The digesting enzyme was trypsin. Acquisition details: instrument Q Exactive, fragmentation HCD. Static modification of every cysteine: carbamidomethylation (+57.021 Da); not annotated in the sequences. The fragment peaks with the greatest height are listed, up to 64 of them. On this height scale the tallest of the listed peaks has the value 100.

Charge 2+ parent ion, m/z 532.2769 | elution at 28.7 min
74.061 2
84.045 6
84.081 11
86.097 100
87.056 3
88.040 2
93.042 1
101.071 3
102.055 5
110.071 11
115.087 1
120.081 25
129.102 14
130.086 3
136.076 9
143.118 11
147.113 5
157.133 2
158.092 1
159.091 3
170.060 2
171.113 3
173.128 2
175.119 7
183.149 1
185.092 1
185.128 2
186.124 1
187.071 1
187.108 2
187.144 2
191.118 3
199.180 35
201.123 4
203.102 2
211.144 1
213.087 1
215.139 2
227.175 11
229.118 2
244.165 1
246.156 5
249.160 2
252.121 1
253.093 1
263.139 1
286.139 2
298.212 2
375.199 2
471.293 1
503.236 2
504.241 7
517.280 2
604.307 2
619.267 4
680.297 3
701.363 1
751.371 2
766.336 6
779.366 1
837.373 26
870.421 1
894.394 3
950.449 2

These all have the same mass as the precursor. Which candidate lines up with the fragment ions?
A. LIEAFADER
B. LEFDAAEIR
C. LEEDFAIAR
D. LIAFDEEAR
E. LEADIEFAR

D = LIAFDEEAR.

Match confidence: confident
Ion assignments:
| m/z | ion |
|---|---|
| 175.119 | y1 |
| 246.156 | y2 |
| 375.199 | y3 |
| 504.241 | y4 |
| 619.267 | y5 |
| 766.336 | y6 |
| 837.373 | y7 |
| 950.449 | y8 |
| 227.175 | b2 |
| 298.212 | b3 |
| 158.092 | y1-NH3 |
| 199.180 | a2 |
| 157.133 | internal IA-CO |
| 185.128 | internal IA |
| 84.045 | immonium E-H2O |
| 86.097 | immonium L/I |
| 88.040 | immonium D |
| 102.055 | immonium E |
| 120.081 | immonium F |